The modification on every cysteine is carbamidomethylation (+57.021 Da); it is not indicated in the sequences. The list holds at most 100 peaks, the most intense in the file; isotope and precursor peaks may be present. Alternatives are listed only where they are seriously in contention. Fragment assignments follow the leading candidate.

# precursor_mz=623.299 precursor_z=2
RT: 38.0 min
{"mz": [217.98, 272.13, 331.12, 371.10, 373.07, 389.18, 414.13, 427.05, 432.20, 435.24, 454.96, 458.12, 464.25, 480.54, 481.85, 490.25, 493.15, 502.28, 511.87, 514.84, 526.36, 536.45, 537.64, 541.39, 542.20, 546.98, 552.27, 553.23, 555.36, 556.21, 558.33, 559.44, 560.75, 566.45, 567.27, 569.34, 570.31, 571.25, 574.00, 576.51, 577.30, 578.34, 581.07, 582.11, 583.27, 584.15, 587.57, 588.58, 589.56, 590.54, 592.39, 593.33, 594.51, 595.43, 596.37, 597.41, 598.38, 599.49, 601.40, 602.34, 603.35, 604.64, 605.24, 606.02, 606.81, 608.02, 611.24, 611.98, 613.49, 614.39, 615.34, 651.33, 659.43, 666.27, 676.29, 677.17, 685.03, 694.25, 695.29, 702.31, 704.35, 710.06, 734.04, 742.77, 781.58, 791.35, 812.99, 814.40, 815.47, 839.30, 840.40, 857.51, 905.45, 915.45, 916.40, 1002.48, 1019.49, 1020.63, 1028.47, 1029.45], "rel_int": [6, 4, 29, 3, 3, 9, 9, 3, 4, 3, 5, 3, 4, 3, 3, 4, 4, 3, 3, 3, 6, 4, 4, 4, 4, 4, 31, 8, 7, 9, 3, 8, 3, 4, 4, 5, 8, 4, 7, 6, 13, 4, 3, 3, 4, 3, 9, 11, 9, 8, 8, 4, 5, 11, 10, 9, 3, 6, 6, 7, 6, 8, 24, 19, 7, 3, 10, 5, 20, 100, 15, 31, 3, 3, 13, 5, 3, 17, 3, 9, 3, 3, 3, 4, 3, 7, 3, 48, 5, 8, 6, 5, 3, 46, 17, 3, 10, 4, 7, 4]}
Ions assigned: 217.98 [b2], 331.12 [b3], 389.18 [y3], 414.13 [b4-H2O], 432.20 [b4], 552.27 [y4], 553.23 [y4 isotope], 577.30 [b5-H2O], 578.34 [b5-H2O isotope], 614.39 [precursor-H2O²⁺], 651.33 [y5], 676.29 [b6-H2O], 677.17 [b6-H2O isotope], 694.25 [b6], 695.29 [b6 isotope], 814.40 [y6], 815.47 [y6 isotope], 839.30 [b7-H2O], 915.45 [y7], 916.40 [y7 isotope], 1028.47 [y8], 1029.45 [y8 isotope]
Suggested sequence: CGLTYVYNQK - very high
Modified residues: only the fixed ones; Share of listed intensity explained: 48%; Order not fixed by the main ion series: C1-G2, N8-K10

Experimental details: For digestion, trypsin was used. Fragmentation was carried out by CID. Fragments were measured at unit resolution, so match them within 0.5 m/z.